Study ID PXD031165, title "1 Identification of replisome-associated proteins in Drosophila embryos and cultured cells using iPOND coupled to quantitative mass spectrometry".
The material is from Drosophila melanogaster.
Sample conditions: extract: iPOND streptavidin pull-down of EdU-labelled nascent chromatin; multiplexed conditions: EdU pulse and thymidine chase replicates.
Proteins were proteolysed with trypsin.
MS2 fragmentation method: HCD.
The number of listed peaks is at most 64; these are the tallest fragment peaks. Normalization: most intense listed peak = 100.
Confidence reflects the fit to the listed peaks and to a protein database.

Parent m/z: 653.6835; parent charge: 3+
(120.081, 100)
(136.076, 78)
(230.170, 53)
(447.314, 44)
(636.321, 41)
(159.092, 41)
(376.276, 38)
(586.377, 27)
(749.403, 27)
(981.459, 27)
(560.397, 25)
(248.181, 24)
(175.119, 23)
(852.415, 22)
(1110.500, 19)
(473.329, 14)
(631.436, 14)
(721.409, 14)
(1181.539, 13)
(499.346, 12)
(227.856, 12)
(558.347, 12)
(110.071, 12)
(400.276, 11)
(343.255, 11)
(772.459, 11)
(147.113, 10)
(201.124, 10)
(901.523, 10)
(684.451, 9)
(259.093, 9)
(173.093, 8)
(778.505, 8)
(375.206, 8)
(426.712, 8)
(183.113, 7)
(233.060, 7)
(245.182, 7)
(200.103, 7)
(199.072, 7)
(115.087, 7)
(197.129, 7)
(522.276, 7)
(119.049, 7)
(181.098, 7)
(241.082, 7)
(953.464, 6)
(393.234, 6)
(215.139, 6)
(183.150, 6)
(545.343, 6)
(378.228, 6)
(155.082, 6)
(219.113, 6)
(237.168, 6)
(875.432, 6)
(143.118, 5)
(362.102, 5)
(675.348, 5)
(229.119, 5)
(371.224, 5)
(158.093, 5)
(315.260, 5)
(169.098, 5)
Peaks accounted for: y1 +K(tmt) (376.276), y2 +A (447.314), y3 +L (560.397), y4 +A (631.436), y5 +F (778.505), b1 +(tmt)-Y (393.234), b2 +E (522.276), b3 +N (636.321), b4 +I (749.403), b5 +C (852.415), b6 +E (981.459), b7 +E (1110.500), b8 +A (1181.539), a4 (721.409), a6 (953.464), internal-AF (219.113), internal-CE (233.060), internal-EE-18 (241.082), internal-EE (259.093), internal-CEE (362.102), immonium F (120.081), immonium Y (136.076), tag ion (230.170)
Assignment: (tmt)-YENICEEAFALAK(tmt)
Reliability: confident
Not ruled out: none found
Modified residues: a TMT 6/10/11-plex tag on the N-terminus and a TMT 6/10/11-plex tag on K13
Chemical formula: C83[13C]8H141N17[15N]2O26S
Calculated mass: 1958.0225 Da
Share of listed intensity explained: 59%
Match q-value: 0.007
Protein's organism: Drosophila melanogaster
Observed mass: 1958.029 Da
Order taken from the database: none